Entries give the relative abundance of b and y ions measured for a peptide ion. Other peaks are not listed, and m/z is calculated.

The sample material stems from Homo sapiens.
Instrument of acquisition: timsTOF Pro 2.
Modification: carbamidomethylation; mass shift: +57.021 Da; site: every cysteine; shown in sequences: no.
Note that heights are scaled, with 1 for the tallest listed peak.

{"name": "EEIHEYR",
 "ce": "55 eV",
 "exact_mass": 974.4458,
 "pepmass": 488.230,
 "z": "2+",
 "data": [[175.12, 0.48, "y1"], [338.18, 0.49, "y2"], [467.22, 1.00, "y3"], [604.28, 0.80, "y4"], [638.28, 0.48, "b5"], [717.37, 0.31, "y5"], [846.41, 0.24, "y6"]]}

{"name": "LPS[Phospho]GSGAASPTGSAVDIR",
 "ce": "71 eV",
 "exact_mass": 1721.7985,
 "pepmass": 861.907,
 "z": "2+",
 "data": [[288.20, 1.00, "y2"], [378.14, 0.52, "b3"], [573.34, 0.17, "y5"], [579.22, 0.25, "b6"], [650.25, 0.24, "b7"], [660.37, 0.23, "y6"], [717.39, 0.21, "y7"], [721.29, 0.73, "b8"], [818.44, 0.46, "y8"], [915.49, 0.47, "y9"], [1002.52, 0.33, "y10"], [1006.42, 0.25, "b11"], [1073.56, 0.30, "y11"], [1144.60, 0.15, "y12"], [1201.62, 0.12, "y13"], [1288.65, 0.26, "y14"], [1345.67, 0.31, "y15"], [1435.61, 0.21, "b16"]]}

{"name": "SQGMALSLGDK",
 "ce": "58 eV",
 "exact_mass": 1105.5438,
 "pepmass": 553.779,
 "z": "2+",
 "data": [[216.10, 0.49, "b2"], [262.14, 0.19, "y2"], [273.12, 0.45, "b3"], [319.16, 0.50, "y3"], [432.25, 1.00, "y4"], [519.28, 0.34, "y5"], [632.36, 0.35, "y6"], [703.40, 0.37, "y7"], [834.44, 0.35, "y8"], [891.46, 0.45, "y9"]]}

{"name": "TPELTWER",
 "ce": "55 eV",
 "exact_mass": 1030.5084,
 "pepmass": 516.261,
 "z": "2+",
 "data": [[175.12, 0.08, "y1"], [199.11, 0.28, "b2"], [304.16, 0.20, "y2"], [328.15, 0.16, "b3"], [441.23, 0.09, "b4"], [490.24, 0.33, "y3"], [591.29, 0.44, "y4"], [704.37, 0.49, "y5"], [833.42, 1.00, "y6"], [930.47, 0.10, "y7"]]}

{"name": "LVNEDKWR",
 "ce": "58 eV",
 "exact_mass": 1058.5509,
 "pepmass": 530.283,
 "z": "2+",
 "data": [[175.12, 0.19, "y1"], [213.16, 0.13, "b2"], [361.20, 0.26, "y2"], [456.25, 0.02, "b4"], [489.29, 0.74, "y3"], [571.27, 0.03, "b5"], [604.32, 0.67, "y4"], [733.36, 0.45, "y5"], [847.41, 1.00, "y6"], [946.47, 0.15, "y7"]]}

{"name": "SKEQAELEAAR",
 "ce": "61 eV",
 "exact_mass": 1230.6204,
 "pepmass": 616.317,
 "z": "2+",
 "data": [[175.12, 0.06, "y1"], [216.13, 0.25, "b2"], [246.16, 0.11, "y2"], [317.19, 0.22, "y3"], [345.18, 0.26, "b3"], [446.24, 0.26, "y4"], [473.24, 0.06, "b4"], [544.27, 0.05, "b5"], [559.32, 0.42, "y5"], [673.32, 0.09, "b6"], [688.36, 0.43, "y6"], [759.40, 0.91, "y7"], [786.40, 0.03, "b7"], [887.46, 0.67, "y8"], [915.44, 0.02, "b8"], [986.48, 0.01, "b9"], [1016.50, 1.00, "y9"], [1057.52, 0.05, "b10"], [1144.60, 0.03, "y10"]]}

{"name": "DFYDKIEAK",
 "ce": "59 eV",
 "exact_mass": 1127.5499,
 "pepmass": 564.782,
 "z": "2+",
 "data": [[147.11, 0.64, "y1"], [218.15, 0.89, "y2"], [263.10, 0.40, "b2"], [347.19, 0.73, "y3"], [426.17, 0.29, "b3"], [460.28, 1.00, "y4"], [541.19, 0.45, "b4"], [588.37, 0.38, "y5"], [669.29, 0.70, "b5"], [703.40, 0.60, "y6"], [782.37, 0.77, "b6"], [866.46, 0.68, "y7"], [911.41, 0.09, "b7"]]}

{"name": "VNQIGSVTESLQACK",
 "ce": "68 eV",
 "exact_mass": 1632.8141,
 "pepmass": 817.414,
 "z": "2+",
 "data": [[214.12, 0.48, "b2"], [307.14, 0.83, "y2"], [342.18, 0.93, "b3"], [378.18, 1.00, "y3"], [455.26, 0.17, "b4"], [506.24, 0.43, "y4"], [512.28, 0.12, "b5"], [599.31, 0.32, "b6"], [619.32, 0.42, "y5"], [698.38, 0.15, "b7"], [706.36, 0.52, "y6"], [835.40, 0.21, "y7"], [936.45, 0.97, "y8"], [1015.51, 0.19, "b10"], [1035.51, 0.30, "y9"], [1122.55, 0.18, "y10"], [1179.57, 0.96, "y11"], [1256.65, 0.17, "b12"], [1292.65, 0.25, "y12"], [1420.71, 0.21, "y13"], [1534.75, 0.11, "y14"]]}

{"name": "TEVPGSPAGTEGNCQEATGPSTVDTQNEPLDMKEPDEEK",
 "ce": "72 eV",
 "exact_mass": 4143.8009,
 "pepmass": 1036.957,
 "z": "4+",
 "data": [[203.10, 0.66, "y3^2"], [231.10, 0.69, "b2"], [276.16, 0.35, "y2"], [330.17, 0.31, "b3"], [405.20, 0.19, "y3"], [437.71, 0.33, "y7^2"], [484.24, 0.50, "b5"], [503.23, 0.27, "y8^2"], [520.22, 0.35, "y4"], [571.27, 0.34, "b6"], [617.28, 1.00, "y5"], [617.29, 0.27, "y10^2"], [665.81, 0.38, "y11^2"], [668.33, 0.11, "b7"], [730.33, 0.44, "y12^2"], [739.36, 0.46, "b8"], [746.32, 0.54, "y6"], [787.36, 0.40, "y13^2"], [796.38, 0.13, "b9"], [851.39, 0.27, "y14^2"], [874.42, 0.30, "y7"], [897.43, 0.32, "b10"], [901.91, 0.24, "y15^2"], [959.42, 0.36, "y16^2"], [1005.46, 0.31, "y8"], [1008.96, 0.14, "y17^2"], [1026.47, 0.38, "b11"], [1083.50, 0.24, "b12"], [1103.00, 0.22, "y19^2"], [1120.48, 0.25, "y9"], [1151.52, 0.49, "y20^2"], [1180.03, 0.35, "y21^2"], [1197.54, 0.31, "b13"], [1230.56, 0.27, "y22^2"], [1233.57, 0.10, "y10"], [1266.08, 0.35, "y23^2"], [1330.60, 0.30, "y24^2"], [1330.62, 0.23, "y11"], [1357.57, 0.28, "b14"], [1394.63, 0.44, "y25^2"], [1485.63, 0.05, "b15"], [1560.17, 0.18, "y28^2"], [1573.71, 0.05, "y13"], [1614.67, 0.19, "b16"], [1624.70, 0.10, "y29^2"], [1701.76, 0.19, "y14"], [1703.73, 0.27, "y31^2"], [1786.75, 0.26, "b18"], [1787.78, 0.09, "y33^2"], [1802.81, 0.16, "y15"], [1843.78, 0.15, "b19"], [1917.84, 0.19, "y16"]]}

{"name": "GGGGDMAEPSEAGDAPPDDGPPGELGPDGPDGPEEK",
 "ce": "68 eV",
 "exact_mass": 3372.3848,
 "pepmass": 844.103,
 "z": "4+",
 "data": [[276.16, 0.51, "y2"], [344.12, 0.57, "b5"], [502.25, 0.30, "y4"], [520.73, 1.00, "y10^2"], [546.20, 0.47, "b7"], [549.24, 0.65, "y11^2"], [559.27, 0.69, "y5"], [674.30, 0.53, "y6"], [675.24, 0.52, "b8"], [771.35, 0.34, "y7"], [795.87, 0.29, "y16^2"], [824.38, 0.50, "y17^2"], [828.37, 0.40, "y8"], [859.33, 0.49, "b10"], [943.40, 0.50, "y9"], [987.93, 0.40, "y20^2"], [988.37, 0.08, "b11"], [1036.46, 0.48, "y21^2"], [1040.45, 0.29, "y10"], [1059.40, 0.32, "b12"], [1097.47, 0.30, "y11"], [1210.56, 0.31, "y12"], [1302.49, 0.37, "b15"], [1339.60, 0.45, "y13"], [1399.54, 0.33, "b16"], [1493.68, 0.35, "y15"], [1590.73, 0.19, "y16"], [1877.80, 0.34, "y19"]]}